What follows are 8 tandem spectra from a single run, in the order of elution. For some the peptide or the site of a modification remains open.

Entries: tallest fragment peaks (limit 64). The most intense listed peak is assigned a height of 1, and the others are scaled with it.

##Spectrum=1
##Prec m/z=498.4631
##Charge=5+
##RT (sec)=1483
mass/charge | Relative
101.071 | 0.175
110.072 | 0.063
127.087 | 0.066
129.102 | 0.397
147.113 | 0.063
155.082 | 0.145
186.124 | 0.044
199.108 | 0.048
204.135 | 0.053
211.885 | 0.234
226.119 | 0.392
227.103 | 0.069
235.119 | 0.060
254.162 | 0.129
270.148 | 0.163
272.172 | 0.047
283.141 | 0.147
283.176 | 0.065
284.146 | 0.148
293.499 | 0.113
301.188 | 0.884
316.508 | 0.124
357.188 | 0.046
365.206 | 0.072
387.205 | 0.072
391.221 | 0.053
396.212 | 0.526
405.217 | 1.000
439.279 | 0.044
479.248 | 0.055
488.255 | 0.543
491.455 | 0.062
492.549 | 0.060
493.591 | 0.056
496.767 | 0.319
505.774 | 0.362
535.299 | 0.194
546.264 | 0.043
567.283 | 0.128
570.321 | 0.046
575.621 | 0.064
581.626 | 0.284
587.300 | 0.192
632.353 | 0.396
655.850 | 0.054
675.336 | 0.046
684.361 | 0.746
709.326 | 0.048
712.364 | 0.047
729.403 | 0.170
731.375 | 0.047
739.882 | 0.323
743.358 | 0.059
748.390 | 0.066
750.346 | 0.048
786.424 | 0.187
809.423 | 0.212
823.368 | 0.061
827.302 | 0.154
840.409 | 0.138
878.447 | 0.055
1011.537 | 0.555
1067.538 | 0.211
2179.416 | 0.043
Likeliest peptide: RPGKPEGSPSQGGNKPQGPPPHPGK
Probability: 0.99
Other contenders: -
Peaks accounted for:
405.22,b8^2
301.19,y3
684.36,y14^2
1011.54,y10
488.26,b10-H2O^2
396.21,b8-H2O^2
129.10,y1-H2O
632.35,y6
226.12,internal-PQ
739.88,y15-NH3^2
809.42,b8
535.30,y5
587.30,b18^3
786.42,y8
101.07,Imm-Q
729.40,y7
283.14,internal-PQG
155.08,internal-PG
254.16,b2
365.21,y7^2
227.10,internal-PE
127.09,internal-PG-CO
748.39,y15^2
283.18,y3-H2O
110.07,Imm-H
147.11,y1
235.12,internal-PH
655.85,y13^2
204.14,y2
199.11,internal-PE-CO
675.34,b14^2
357.19,internal-GGNK
570.32,y11^2
186.12,y2-H2O
439.28,b4

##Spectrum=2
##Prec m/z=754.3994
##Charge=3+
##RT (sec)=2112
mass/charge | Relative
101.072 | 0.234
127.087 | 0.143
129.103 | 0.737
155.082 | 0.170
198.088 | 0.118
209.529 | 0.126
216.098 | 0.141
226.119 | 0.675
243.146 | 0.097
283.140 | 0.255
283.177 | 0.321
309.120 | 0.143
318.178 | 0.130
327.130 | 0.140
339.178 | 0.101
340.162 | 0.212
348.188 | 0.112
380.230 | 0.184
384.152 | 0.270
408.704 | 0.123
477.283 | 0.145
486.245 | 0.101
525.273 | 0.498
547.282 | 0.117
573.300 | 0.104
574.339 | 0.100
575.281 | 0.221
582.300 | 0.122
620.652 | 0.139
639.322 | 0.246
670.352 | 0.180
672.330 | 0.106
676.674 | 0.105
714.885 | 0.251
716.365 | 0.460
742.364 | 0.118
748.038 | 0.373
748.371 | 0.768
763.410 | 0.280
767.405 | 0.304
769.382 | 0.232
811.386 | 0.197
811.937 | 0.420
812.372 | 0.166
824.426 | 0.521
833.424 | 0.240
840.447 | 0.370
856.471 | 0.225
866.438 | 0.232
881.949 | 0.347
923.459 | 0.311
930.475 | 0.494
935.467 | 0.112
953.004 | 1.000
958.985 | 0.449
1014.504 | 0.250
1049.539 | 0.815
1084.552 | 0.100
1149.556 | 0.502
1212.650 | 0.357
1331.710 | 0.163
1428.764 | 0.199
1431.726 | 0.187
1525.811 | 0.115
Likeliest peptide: GGNKPQGPPPPGKPQGPPPQGGSK
Probability: 0.98
Other contenders: -
Peaks accounted for:
953.00,y20^2
1049.54,y11
129.10,y1-H2O
226.12,internal-PQ
824.43,y9
525.27,y11^2
930.48,b10
811.94,y17^2
840.45,y18^2
1212.65,b13
283.18,internal-PGK
767.41,y8
763.41,y16^2
283.14,b6-NH3^2
714.89,y15^2
639.32,b7
833.42,b9
101.07,Imm-Q
340.16,b4-NH3
1428.76,y15
380.23,internal-PPGK
670.35,y7
155.08,internal-GP
1331.71,y14
477.28,internal-PPPGK
127.09,internal-GP-CO
408.70,b9-NH3^2
582.30,b6
1525.81,y16
348.19,y4
935.47,y10-NH3
573.30,y6
339.18,b4-H2O
574.34,internal-PPPPGK
1084.55,b12
243.15,internal-NK

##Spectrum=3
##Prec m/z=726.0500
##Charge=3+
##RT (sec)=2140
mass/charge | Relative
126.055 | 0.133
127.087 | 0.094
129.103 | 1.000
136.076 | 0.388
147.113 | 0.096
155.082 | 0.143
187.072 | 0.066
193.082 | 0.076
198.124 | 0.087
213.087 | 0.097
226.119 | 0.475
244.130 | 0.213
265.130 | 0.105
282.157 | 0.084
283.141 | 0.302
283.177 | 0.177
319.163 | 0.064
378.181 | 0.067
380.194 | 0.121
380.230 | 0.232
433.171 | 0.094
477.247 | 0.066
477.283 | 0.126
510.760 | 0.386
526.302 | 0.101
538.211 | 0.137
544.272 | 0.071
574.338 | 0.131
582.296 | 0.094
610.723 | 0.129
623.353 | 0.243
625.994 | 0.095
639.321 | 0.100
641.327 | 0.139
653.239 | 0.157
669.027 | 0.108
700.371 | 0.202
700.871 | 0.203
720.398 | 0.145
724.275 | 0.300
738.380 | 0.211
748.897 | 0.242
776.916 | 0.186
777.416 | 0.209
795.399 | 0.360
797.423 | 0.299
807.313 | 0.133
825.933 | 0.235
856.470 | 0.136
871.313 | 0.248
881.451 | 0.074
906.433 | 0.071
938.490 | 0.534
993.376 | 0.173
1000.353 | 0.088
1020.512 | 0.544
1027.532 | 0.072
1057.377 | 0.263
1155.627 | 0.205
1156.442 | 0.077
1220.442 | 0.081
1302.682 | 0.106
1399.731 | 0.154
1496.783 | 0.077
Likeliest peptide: GNKPQGPPPPGKPQGPPPQGDK isolated at M+1
Probability: 0.90
Other contenders: -
Peaks accounted for:
129.10,y1-H2O
1020.51,y10
938.49,y19^2
226.12,internal-PQ
510.76,y10^2
795.40,y8
283.14,b3-NH3
797.42,y16^2
748.90,y15^2
825.93,y17^2
380.23,internal-PPGK
244.13,y2-H2O
738.38,y7
1155.63,b12
700.87,y14^2+i
700.37,y14^2
283.18,internal-PGK
1399.73,y14
155.08,internal-GP
641.33,y6
574.34,internal-PPPPGK
477.28,internal-PPPGK
380.19,b4-NH3
1302.68,y13
147.11,y1
625.99,y19^3
582.30,b6
127.09,internal-GP-CO
198.12,internal-PQ-CO
282.16,b3-H2O
1496.78,y15
881.45,y18-NH3^2
1027.53,b11
544.27,y5
906.43,y9-NH3
477.25,b10-NH3^2
319.16,y3

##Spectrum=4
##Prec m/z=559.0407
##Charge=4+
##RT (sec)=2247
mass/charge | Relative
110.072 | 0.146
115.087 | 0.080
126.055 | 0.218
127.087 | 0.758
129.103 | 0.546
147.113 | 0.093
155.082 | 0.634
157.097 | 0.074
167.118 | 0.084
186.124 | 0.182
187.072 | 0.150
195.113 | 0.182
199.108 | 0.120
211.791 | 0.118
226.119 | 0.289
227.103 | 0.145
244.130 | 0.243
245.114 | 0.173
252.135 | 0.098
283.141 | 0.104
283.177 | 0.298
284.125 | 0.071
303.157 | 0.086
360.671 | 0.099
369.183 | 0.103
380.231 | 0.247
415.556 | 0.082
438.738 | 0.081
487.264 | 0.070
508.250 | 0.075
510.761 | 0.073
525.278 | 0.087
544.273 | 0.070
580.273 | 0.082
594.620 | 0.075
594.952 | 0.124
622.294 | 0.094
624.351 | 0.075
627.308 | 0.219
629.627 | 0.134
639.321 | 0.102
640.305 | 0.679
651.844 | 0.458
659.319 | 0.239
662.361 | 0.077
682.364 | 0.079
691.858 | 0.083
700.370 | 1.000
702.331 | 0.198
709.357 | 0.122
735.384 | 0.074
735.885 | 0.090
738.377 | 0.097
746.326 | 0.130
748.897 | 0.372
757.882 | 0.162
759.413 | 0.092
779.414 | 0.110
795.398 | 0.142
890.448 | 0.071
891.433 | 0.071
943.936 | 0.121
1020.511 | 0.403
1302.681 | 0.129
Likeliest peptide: GGNKPQ(deam)GPPPPGKPQGPPPQGDK
Probability: 0.55
Other contenders: GGN(deam)KPQGPPPPGKPQGPPPQGDK, probability 0.30
Peaks accounted for, taking the likeliest candidate:
700.37,y14^2
640.31,b7
129.10,y1-H2O
651.84,y13^2
1020.51,y10
748.90,y15^2
283.18,internal-PGK
380.23,internal-PPGK
244.13,y2-H2O
245.11,y2-NH3
795.40,y8
1302.68,y13
283.14,b6-H2O^2
369.18,b8^2
360.67,b8-NH3^2
252.14,internal-GPP
738.38,y7
622.29,b7-H2O
147.11,y1
691.86,y14-NH3^2
510.76,y10^2
890.45,y18^2
284.13,internal-PQ(deam)G
544.27,y5

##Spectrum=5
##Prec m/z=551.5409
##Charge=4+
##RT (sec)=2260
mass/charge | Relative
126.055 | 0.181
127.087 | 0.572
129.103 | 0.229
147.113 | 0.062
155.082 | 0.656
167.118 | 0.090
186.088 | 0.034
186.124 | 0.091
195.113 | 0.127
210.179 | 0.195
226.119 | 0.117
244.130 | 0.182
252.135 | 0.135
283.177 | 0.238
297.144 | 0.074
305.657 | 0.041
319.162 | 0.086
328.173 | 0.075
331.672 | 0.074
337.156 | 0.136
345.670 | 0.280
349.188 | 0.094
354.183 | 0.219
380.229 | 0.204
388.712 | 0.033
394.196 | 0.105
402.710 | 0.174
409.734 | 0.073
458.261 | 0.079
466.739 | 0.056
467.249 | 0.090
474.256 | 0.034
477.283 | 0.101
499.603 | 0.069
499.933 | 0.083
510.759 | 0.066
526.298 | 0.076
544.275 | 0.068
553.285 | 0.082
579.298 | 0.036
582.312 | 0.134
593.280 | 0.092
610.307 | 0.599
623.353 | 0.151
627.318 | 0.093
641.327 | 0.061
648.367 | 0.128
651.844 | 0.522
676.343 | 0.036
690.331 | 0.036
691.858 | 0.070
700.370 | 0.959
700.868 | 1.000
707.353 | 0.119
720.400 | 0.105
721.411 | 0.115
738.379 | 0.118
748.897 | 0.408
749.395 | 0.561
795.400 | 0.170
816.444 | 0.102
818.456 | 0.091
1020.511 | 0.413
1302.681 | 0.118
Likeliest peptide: GNRPQGPPPPGKPQGPPPQGDK
Probability: 0.99
Other contenders: -
Peaks accounted for:
700.87,y14^2+i
700.37,y14^2
155.08,internal-GP
610.31,b6
127.09,internal-GP-CO
749.40,y15^2+i
651.84,y13^2
1020.51,y10
748.90,y15^2
345.67,b7-NH3^2
283.18,internal-PGK
129.10,y1-H2O
354.18,b7^2
380.23,internal-PPGK
244.13,y2-H2O
402.71,b8^2
795.40,y8
252.14,internal-GPP
582.31,a6
195.11,internal-PP
707.35,b7
738.38,y7
1302.68,y13
226.12,internal-PQ
394.20,b8-NH3^2
477.28,internal-PPPGK
349.19,internal-GPPP
593.28,b6-NH3
186.12,internal-GK
467.25,y14^3
167.12,internal-PP-CO
319.16,y3
499.93,y15^3+i
553.29,b5
328.17,b3
297.14,b6-NH3^2
691.86,y14-NH3^2
499.60,y15^3
544.28,y5
510.76,y10^2
147.11,y1
641.33,y6
305.66,b6^2
690.33,b7-NH3
186.09,internal-QG

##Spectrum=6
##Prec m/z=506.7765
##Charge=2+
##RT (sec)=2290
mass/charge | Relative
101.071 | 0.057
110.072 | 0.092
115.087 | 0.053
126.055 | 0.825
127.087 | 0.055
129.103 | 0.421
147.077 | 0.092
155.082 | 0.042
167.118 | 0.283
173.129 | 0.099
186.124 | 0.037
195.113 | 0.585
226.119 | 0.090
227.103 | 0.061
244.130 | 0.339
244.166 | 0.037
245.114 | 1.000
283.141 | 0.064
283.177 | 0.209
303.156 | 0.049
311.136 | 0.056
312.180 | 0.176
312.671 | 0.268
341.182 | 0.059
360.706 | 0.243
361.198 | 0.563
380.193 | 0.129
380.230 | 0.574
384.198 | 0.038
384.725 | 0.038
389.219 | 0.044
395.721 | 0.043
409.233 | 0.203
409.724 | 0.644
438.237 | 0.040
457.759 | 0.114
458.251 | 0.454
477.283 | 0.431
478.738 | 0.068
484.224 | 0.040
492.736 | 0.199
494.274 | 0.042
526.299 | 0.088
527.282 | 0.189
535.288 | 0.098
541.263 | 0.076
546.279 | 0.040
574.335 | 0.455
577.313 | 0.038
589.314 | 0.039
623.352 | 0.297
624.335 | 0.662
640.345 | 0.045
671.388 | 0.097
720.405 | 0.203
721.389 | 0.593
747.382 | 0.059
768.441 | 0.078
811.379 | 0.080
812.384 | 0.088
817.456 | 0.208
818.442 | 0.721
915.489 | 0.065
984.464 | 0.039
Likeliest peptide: PPPPPGQ(deam)PPK
Probability: 0.99
Other contenders: -
Peaks accounted for:
818.44,y8
624.34,y6
409.72,y8^2
721.39,y7
195.11,b2
361.20,y7^2
458.25,y9^2
129.10,y1-H2O
167.12,a2
312.67,y6^2
527.28,y5
915.49,y9
389.22,b4
244.17,y2

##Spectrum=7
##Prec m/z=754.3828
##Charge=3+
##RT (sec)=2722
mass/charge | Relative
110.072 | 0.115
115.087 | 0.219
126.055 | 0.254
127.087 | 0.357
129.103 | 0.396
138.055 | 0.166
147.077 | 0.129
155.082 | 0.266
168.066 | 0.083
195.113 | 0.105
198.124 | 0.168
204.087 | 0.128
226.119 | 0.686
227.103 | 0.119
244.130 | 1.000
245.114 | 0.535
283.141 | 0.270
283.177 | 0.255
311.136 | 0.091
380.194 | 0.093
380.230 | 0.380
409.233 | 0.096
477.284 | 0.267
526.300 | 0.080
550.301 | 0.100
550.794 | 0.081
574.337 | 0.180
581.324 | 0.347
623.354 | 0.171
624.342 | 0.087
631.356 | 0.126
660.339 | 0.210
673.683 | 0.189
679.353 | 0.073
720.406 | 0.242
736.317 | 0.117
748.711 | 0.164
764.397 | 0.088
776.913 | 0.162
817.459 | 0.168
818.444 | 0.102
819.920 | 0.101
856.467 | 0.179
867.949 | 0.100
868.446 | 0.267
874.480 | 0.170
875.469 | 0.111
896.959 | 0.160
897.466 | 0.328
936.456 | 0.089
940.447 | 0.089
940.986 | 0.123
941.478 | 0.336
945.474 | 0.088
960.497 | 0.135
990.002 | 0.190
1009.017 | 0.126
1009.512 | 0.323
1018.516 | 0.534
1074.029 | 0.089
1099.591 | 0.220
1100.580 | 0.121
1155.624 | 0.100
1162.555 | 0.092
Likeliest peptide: PQGPPQQ(deam)EGNKPQGPPPPGKPQ
Probability: 0.50
Other contenders: PQGPPQ(deam)QEGNKPQGPPPPGKPQ, probability 0.40; PQGPPQQEGN(deam)KPQGPPPPGKPQ, probability 0.10
Peaks accounted for, taking the likeliest candidate:
244.13,y2
226.12,b2
1018.52,y20^2
380.23,internal-PPGK
127.09,internal-GP-CO
941.48,y18^2
1009.51,b20^2
283.14,b3
477.28,internal-PPPGK
155.08,internal-GP
283.18,internal-PGK
720.41,y7
1099.59,y11
660.34,y19^3
990.00,y19^2
574.34,internal-PPPPGK
623.35,y6
874.48,y9
817.46,y8
198.12,a2
748.71,prec-NH3^3
147.08,y1
227.10,y2-NH3
195.11,internal-PP
819.92,y16-H2O^2
550.30,y11^2
409.23,y8^2
380.19,b4
1162.56,b11
1074.03,y21-NH3^2
936.46,b19-H2O^2
764.40,y15^2
526.30,y5

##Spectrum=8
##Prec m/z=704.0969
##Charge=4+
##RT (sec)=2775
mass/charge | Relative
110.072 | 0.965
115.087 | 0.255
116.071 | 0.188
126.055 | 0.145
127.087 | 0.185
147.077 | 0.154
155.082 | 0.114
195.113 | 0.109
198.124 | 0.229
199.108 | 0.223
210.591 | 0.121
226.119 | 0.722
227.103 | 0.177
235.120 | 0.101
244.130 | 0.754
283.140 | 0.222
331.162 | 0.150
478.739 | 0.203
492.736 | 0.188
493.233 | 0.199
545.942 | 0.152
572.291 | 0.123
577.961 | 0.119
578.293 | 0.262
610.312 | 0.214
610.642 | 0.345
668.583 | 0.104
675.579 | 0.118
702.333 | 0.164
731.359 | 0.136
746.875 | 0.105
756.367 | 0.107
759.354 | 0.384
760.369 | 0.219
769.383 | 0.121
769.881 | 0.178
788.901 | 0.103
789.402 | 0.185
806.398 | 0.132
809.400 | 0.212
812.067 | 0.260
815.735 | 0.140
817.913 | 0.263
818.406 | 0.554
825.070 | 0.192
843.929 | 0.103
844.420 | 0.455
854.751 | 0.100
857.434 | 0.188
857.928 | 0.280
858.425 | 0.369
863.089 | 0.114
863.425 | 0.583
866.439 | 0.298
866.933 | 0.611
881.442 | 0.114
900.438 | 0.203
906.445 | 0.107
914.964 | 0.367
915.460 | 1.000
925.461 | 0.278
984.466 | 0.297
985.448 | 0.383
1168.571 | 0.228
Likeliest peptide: PQGPPQQGGHPPPPQ(deam)GRPQGPPQQGGHP
Probability: 0.25
Other contenders: PQGPPQQGGHPPPPQGRPQ(deam)GPPQQGGHP, probability 0.20; PQGPPQQGGHPPPPQGRPQGPPQ(deam)QGGHP, probability 0.10; PQGPPQQ(deam)GGHPPPPQGRPQGPPQQGGHP, probability 0.10; anything else, probability 0.35
Peaks accounted for, taking the likeliest candidate:
915.46,y18^2
110.07,Imm-H
226.12,b2
866.93,y17^2
863.43,y26^3
818.41,y16^2
844.42,y25^3
985.45,y10-NH3
858.43,y17-NH3^2
610.64,y18^3
984.47,b10
857.93,b17^2
578.29,y17^3
812.07,y24^3
198.12,a2
199.11,internal-PQ(deam)-CO
283.14,b3
493.23,y10-NH3^2
116.07,y1
492.74,b10^2
127.09,internal-GP-CO
769.88,y15^2
227.10,internal-PQ(deam)
545.94,y16^3
572.29,b17^3
155.08,internal-GP
195.11,internal-PP
906.45,b18^2
235.12,y2-H2O

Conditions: Source species: Homo sapiens. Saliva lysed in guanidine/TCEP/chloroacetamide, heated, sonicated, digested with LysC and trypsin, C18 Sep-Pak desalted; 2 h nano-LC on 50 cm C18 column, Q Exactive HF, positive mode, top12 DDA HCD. Sample details: material: stimulated saliva; extract: LysC and trypsin digest; method: nano-LC C18 reversed phase, Q Exactive HF, top12 DDA HCD. These are HCD spectra.